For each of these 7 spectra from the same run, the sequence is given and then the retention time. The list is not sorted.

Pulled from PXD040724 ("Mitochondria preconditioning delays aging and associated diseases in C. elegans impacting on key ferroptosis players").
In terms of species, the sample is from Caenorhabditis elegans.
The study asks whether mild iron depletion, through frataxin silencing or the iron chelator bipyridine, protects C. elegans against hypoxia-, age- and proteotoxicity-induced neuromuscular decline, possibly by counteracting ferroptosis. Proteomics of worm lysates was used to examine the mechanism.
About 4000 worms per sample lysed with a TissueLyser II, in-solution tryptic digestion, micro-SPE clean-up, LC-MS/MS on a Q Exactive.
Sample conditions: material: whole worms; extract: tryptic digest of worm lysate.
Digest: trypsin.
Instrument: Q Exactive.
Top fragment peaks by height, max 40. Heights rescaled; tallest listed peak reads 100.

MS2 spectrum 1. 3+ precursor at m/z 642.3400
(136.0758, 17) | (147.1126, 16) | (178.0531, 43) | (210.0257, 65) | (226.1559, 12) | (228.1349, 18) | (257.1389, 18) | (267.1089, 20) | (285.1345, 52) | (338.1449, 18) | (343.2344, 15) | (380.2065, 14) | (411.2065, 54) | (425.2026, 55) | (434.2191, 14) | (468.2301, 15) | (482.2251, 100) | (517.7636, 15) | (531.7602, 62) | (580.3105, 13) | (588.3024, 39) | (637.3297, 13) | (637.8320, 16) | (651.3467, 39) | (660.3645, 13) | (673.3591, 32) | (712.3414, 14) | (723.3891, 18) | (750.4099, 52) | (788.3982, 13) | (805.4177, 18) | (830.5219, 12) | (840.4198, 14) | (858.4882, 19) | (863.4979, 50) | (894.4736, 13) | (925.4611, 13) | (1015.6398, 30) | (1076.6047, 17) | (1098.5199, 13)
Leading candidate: HFIEQGHNVLVAQSFAK
Match confidence: 0.99
Other contenders: n/a
Fragment assignments: y1 +K 147.1126, y5 580.3105, y6 +A 651.3467, y7 +V 750.4099, y8 +L 863.4979, y10 +NV 1076.6047, y16²⁺ 894.4736, b2 +HF 285.1345, b6 712.3414, b7²⁺ +H 425.2026, b8²⁺ +N 482.2251, b9²⁺ +V 531.7602, b10²⁺ +L 588.3024, b11²⁺ +V 637.8320, b12²⁺ +A 673.3591, b3-H2O 380.2065, a2 257.1389
Recorded at 69.2 min

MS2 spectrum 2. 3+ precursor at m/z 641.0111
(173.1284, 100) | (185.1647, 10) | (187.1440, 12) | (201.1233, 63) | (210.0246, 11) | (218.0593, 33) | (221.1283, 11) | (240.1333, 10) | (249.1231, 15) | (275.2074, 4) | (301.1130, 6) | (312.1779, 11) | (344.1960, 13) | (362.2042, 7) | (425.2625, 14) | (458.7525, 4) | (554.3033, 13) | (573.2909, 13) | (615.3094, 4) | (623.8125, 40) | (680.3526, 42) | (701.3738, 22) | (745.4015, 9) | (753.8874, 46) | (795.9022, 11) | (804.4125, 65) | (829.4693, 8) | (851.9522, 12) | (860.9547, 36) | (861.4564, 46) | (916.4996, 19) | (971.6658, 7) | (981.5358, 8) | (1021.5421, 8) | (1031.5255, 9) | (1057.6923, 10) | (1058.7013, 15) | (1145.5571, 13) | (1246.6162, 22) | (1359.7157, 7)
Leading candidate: SLLTFLTNDSKFELHR
Match confidence: 0.99
Other contenders: n/a
Fragment assignments: y2 +HR 312.1779, y3 +L 425.2625, y4 +E 554.3033, y5 +F 701.3738, y6 +K 829.4693, y7 +S 916.4996, y7²⁺ 458.7525, y8 +D 1031.5255, y9²⁺ +N 573.2909, y10 +T 1246.6162, y10²⁺ 623.8125, y11²⁺ +L 680.3526, y12²⁺ +F 753.8874, y13²⁺ +T 804.4125, y14²⁺ +L 860.9547, b2 +SL 201.1233, y13-NH3²⁺ 795.9022, y14-H2O²⁺ 851.9522, a2 173.1284, internal TF-CO 221.1283, internal TF 249.1231, y14²⁺ 13C 861.4564
Recorded at 127.2 min

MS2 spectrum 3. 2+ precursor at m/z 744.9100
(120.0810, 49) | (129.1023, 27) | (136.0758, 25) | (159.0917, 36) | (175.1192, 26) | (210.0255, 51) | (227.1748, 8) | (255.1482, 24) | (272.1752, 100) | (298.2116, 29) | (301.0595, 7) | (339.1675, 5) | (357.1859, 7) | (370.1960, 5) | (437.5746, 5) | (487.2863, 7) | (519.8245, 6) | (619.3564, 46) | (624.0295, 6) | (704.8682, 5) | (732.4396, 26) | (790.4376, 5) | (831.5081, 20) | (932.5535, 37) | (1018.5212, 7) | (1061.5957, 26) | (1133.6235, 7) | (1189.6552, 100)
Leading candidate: WIGAETVLPISFR
Match confidence: 0.99
Other contenders: n/a
Fragment assignments: y1 +R 175.1192, y5 619.3564, y6 +L 732.4396, y7 +V 831.5081, y8 +T 932.5535, y9 +E 1061.5957, y11 +GA 1189.6552, a2 272.1752, F immonium 120.0810, W immonium 159.0917
Recorded at 148.4 min

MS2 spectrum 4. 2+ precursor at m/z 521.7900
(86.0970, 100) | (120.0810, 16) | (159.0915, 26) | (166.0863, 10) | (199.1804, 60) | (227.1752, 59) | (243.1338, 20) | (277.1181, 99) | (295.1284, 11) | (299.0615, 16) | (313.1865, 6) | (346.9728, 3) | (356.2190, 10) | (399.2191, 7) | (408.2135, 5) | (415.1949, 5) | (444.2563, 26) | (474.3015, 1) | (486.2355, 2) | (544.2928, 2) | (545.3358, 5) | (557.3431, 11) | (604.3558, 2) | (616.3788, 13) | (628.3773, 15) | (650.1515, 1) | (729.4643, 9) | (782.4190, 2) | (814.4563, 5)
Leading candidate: LDWALPTAR
Match confidence: 0.99
Other contenders: n/a
Fragment assignments: y4 444.2563, y5 +L 557.3431, y6 +A 628.3773, y7 +W 814.4563, b3 +LDW 415.1949, b4 +A 486.2355, y7-NH3²⁺ 399.2191, L/I immonium 86.0970, W immonium 159.0915
Recorded at 103.4 min

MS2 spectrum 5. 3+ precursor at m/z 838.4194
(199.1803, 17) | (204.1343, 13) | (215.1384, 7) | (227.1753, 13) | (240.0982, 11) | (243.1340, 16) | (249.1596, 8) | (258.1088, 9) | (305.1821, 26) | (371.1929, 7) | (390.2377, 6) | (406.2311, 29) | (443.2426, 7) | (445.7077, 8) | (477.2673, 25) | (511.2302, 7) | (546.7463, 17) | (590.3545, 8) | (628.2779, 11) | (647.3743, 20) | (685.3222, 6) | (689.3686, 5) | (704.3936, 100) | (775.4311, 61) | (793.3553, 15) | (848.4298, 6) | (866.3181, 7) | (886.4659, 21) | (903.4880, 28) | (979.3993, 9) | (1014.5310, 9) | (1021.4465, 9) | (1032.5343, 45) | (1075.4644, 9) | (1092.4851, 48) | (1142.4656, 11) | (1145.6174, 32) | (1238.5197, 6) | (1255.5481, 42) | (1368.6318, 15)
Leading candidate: LLYEC(+57.02)NPMAYIIEQAGGLATTGK
Match confidence: 0.99
Other contenders: n/a
Fragment assignments: y2 +GK 204.1343, y3 +T 305.1821, y4 +T 406.2311, y5 +A 477.2673, y6 +L 590.3545, y7 +G 647.3743, y8 +G 704.3936, y9 +A 775.4311, y10 +Q 903.4880, y11 +E 1032.5343, y12 +I 1145.6174, b2 +LL 227.1753, b3 +Y 390.2377, b6 +EC(+57.02)N 793.3553, b8 +PM 1021.4465, b9 +A 1092.4851, b10 +Y 1255.5481, b11 +I 1368.6318, y10-NH3 886.4659, y10-H2O²⁺ 443.2426, y11-H2O 1014.5310, b9-NH3 1075.4644, b10-NH3 1238.5197, a2 199.1803, internal IE-CO 215.1384, internal EQ-H2O 240.0982, internal IE 243.1340, internal EQ 258.1088, internal IEQ 371.1929, internal PMAYII 689.3686
Recorded at 188.1 min

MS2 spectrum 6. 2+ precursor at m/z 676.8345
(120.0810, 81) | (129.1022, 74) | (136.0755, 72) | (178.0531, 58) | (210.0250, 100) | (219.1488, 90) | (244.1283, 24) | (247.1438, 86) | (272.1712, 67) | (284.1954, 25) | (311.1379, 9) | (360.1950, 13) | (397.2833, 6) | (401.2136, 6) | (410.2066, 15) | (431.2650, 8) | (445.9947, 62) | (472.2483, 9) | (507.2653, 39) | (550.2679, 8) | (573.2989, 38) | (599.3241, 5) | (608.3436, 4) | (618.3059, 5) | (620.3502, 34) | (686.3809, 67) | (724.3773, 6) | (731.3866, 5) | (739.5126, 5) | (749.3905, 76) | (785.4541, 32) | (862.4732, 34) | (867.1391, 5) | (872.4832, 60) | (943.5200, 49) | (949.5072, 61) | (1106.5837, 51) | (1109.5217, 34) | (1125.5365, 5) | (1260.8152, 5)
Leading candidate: SGVC(+57.02)SLEIFNAR
Match confidence: 0.99
Other contenders: n/a
Fragment assignments: y3 +NAR 360.1950, y4 +F 507.2653, y5 +I 620.3502, y6 +E 749.3905, y7 +L 862.4732, y8 +S 949.5072, b3 +SGV 244.1283, y6-H2O 731.3866, F immonium 120.0810
Likely co-fragmented peptide: VFYASVLTAEPR/2 at m/z 676.86, with b2 247.1438, y2 272.1712, y3 401.2136, b3 410.2066, y4 472.2483, y5 573.2989, y6 686.3809, y8 872.4832, y9 943.5200, y10 1106.5837
Recorded at 102.7 min

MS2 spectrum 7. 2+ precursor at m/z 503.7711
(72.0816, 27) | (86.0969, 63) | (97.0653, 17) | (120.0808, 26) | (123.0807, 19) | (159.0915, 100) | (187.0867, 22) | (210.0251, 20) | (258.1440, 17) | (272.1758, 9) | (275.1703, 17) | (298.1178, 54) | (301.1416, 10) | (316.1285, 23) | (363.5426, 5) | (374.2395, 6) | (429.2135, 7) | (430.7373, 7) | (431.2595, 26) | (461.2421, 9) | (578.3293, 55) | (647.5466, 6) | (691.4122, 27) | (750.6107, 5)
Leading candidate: (+42.01)-SWLFGVQK
Match confidence: 0.99
Other contenders: n/a
Fragment assignments: y2 +QK 275.1703, y3 +V 374.2395, y4 +G 431.2595, y5 +F 578.3293, y6 +L 691.4122, b2 +(+42.01)-SW 316.1285, b3 +L 429.2135, y2-NH3 258.1440, y7-NH3²⁺ 430.7373, b2-H2O 298.1178, V immonium 72.0816, L/I immonium 86.0969, F immonium 120.0808, W immonium 159.0915
Recorded at 158.5 min